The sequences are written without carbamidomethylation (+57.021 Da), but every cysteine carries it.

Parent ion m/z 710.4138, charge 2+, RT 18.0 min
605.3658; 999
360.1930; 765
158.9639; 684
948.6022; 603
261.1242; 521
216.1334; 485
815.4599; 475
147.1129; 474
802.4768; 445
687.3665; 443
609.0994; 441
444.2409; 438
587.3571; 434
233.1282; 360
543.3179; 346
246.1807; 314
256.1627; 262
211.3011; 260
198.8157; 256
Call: KEDVSKKPYVVK (confidence 90%)
Mods: none
Chemical formula: C65H110N16O19
Monoisotopic mass: 1418.8133 Da
Matched intensity: 39%
Cleavages seen: 4 of 11
Source protein: 60S ribosomal protein L8 (MMYC01_206760, A0A175VVQ7)
Neutral mass: 1418.813 Da
Stretches of unproven order: K1-K6, P8-V10
Fragment matches: {"y1": 147.1129, "y2": 246.1807, "int. PYV": 360.1930, "y5": 605.3658, "b6": 687.3665, "b7": 815.4599}

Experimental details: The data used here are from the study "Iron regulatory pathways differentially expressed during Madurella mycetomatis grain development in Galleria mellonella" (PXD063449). Species sampled: Madurella mycetomatis. Protein cleavage by trypsin. Acquisition details: instrument Q Exactive, fragmentation HCD.